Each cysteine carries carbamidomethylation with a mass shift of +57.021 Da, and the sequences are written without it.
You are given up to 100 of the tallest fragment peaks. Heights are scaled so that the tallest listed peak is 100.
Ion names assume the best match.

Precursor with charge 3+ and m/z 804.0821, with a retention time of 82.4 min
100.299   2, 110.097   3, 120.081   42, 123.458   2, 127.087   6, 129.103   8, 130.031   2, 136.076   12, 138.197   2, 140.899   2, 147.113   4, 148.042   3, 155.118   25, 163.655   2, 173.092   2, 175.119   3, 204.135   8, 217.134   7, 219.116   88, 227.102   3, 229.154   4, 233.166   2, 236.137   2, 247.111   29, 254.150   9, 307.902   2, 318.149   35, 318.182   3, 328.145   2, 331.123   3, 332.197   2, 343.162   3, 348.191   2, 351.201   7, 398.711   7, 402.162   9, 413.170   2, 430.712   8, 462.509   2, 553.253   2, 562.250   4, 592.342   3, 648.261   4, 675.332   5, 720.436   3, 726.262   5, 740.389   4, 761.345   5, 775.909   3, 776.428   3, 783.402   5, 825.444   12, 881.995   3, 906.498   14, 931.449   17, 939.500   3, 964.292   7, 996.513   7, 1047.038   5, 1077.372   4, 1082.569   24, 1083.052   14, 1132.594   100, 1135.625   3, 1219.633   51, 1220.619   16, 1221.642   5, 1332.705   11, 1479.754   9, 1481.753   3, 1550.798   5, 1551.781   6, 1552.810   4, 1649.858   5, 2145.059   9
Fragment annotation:
147.113 → y1 +K
204.135 → y2 +G
351.201 → y3 +F
592.342 → y5 +LQ
720.436 → y6 +K
906.498 → y8 +GE
1132.594 → y10 +PE
1219.633 → y11 +S
1332.705 → y12 +L
1479.754 → y13 +F
740.389 → y13++
1550.798 → y14 +A
775.909 → y14++
1649.858 → y15 +V
825.444 → y15++
881.995 → y16++ +I
939.500 → y17++ +D
996.513 → y18++ +N
1047.038 → y19++ +T
1082.569 → y20++ +A
247.111 → b2 +M(+15.99)V
318.149 → b3 +A
648.261 → b6 +TND
761.345 → b7 +I
931.449 → b9 +VA
129.103 → y1-H2O
254.150 → b3-CH4SO
219.116 → a2
173.092 → internal AT
227.102 → internal PE
318.182 → internal VAF
331.123 → internal TND
332.197 → internal AFL
343.162 → internal NDI
348.191 → internal FLS
402.162 → internal ATND
120.081 → Imm-F
Match: M(+15.99)VATNDIVAFLSPEGEKLQFGK - very high
Modifications: oxidation on M1; Theoretical neutral mass: 2409.2250 Da; Explained intensity: 74%; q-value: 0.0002; Protein: Dynein heavy chain at 16F (Dhc16F, Q9VWZ3); Neutral mass: 2409.224 Da; Order not fixed by the main ion series: M1-V2, P13-E14, G15-E16, L18-Q19

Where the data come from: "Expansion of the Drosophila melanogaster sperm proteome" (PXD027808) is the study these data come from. The material is from Drosophila melanogaster. Sperm in LDS buffer with reducing agent, 1D SDS-PAGE, in-gel trypsin digestion; nano C18 EASY-spray column, 120 min acetonitrile gradient; Q Exactive, data-dependent Top 20 MS/MS. The sample: strain: w1118; material: sperm from seminal vesicles; time: 7 days old; medium: cornmeal medium. The protein sample was treated with trypsin for digestion. Spectra were acquired on Q Exactive.